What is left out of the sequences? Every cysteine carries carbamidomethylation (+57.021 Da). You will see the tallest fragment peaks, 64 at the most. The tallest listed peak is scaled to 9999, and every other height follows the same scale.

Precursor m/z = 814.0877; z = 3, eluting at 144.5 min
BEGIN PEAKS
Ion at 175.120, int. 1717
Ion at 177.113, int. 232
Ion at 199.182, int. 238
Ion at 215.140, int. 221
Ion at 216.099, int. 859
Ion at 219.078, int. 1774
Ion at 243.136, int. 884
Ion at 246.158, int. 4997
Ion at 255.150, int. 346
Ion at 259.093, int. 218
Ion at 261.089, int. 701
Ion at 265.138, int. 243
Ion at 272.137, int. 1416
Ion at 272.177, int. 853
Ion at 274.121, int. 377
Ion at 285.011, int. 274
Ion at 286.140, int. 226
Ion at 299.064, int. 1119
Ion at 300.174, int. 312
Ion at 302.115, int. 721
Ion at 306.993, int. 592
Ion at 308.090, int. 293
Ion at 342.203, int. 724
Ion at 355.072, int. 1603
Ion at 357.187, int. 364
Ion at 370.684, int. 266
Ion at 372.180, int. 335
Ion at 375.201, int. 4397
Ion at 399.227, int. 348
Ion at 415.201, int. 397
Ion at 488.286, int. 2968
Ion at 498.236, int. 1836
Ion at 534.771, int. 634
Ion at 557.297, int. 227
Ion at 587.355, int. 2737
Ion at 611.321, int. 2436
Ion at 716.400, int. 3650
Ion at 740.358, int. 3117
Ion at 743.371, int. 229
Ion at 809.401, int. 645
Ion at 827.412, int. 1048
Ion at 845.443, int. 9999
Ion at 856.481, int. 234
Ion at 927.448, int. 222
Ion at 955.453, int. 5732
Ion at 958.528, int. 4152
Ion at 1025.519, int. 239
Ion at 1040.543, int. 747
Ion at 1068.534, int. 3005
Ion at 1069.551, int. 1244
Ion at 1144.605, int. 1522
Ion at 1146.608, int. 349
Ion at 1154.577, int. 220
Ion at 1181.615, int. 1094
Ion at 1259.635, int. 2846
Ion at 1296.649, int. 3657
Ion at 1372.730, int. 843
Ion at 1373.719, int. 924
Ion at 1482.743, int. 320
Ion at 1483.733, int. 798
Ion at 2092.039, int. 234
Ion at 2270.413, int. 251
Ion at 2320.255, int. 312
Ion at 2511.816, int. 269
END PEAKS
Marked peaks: y1 +R = 175.120 | y2 +A = 246.158 | y3 +E = 375.201 | y4 +L = 488.286 | y5 +V = 587.355 | y6 +E = 716.400 | y7 +E = 845.443 | y8 +I = 958.528 | y9 +W = 1144.605 | y10 +D = 1259.635 | y11 +L = 1372.730 | b2 +RD = 272.137 | b4 +PE = 498.236 | b5 +L = 611.321 | b6 +E = 740.358 | b6++ = 370.684 | b8 +SQ = 955.453 | b9 +I = 1068.534 | b9++ = 534.771 | b10 +L = 1181.615 | b11 +D = 1296.649 | b12 +W = 1482.743 | b15++ +IEE = 927.448 | y3-H2O = 357.187 | a9 = 1040.543 | EL-CO internal = 215.140 | SQ internal = 216.099 | EL internal = 243.136 | EE internal = 259.093 | WI-CO internal = 272.177 | DW-CO internal = 274.121 | WI internal = 300.174 | DW internal = 302.115 | ILD internal = 342.203 | ELE internal = 372.180 | LDW internal = 415.201
Call: RDPELESQILDWIEEVLEAR
Estimated confidence: 0.99
PTMs: none
Elemental formula: C107H170N28O37
Calculated monoisotopic mass: 2439.2282 Da
Matched intensity: 82%
Bonds covered: 16 of 19
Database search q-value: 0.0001
Precursor neutral mass: 2439.241 Da
Order not shown by the fragments: R1-D2, P3-E4, S7-Q8

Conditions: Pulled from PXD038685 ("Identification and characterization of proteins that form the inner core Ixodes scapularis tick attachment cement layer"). Species in the dataset: Ixodes scapularis and Oryctolagus cuniculus. The study identifies proteins forming the inner core layer of Ixodes scapularis attachment cement, aiming to find targets whose disruption would prevent tick feeding. Cement was isolated by laser-capture microdissection from cryosections of rabbit skin biopsies at sites where adult female ticks had been attached for 6 h or 24 h, and proteins were identified by LC-MS/MS, with unfed tick mouthparts used for comparison. Protease used: trypsin. Measured on Q Exactive HF.